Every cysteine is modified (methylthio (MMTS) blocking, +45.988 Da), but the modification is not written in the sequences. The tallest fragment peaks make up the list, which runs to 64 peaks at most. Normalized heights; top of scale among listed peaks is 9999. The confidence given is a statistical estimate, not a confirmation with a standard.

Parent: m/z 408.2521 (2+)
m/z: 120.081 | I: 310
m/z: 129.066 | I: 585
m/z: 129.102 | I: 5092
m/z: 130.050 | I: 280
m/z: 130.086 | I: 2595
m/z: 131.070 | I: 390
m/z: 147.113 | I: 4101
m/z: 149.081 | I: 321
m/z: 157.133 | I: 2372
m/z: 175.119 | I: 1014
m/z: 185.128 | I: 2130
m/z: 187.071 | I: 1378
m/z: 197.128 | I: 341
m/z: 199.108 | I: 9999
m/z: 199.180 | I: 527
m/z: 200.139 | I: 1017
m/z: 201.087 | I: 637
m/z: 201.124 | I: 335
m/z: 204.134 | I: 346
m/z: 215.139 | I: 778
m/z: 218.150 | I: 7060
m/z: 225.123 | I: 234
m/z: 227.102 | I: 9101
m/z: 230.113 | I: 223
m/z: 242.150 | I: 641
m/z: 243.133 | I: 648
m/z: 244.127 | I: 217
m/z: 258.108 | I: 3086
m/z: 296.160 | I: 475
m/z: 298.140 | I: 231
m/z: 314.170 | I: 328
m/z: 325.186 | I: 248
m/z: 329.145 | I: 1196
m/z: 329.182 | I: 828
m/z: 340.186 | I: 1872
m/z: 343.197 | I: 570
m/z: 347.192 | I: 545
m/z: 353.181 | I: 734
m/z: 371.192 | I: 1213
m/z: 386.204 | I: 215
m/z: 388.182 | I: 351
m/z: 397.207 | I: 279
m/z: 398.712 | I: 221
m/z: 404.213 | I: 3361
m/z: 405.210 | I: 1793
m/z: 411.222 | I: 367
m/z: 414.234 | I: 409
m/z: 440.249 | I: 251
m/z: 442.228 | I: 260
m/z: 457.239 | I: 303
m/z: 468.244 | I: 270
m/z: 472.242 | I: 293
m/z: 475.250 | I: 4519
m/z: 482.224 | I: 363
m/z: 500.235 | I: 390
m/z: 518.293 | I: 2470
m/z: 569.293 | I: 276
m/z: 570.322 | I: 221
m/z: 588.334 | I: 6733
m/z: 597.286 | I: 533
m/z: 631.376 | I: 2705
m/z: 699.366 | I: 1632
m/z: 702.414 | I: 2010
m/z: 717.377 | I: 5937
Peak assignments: y_1 (175.119) | y_3 (405.210) | y_4 (518.293) | y_5 (631.376) | y_6 (702.414) | b_2 (185.128) | y_3-NH3 (388.182) | y_6-NH3++ (343.197) | a_2 (157.133)
Putative IDs:
#1 LAIITER	very likely
Molecular formula: C36H66N10O11
Calculated mass: 814.4913 Da
Mass error: -2.0 ppm
Bond coverage: 5 of 6
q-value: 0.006
Protein's organism: Marchantia polymorpha
Measured neutral mass: 814.490 Da
Residues whose order the peaks leave open: T5-E6

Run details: The sample originates from Marchantia polymorpha. Cleavage enzyme: trypsin. Mass spectrometer: Orbitrap Exploris 480. Fragmentation method: HCD.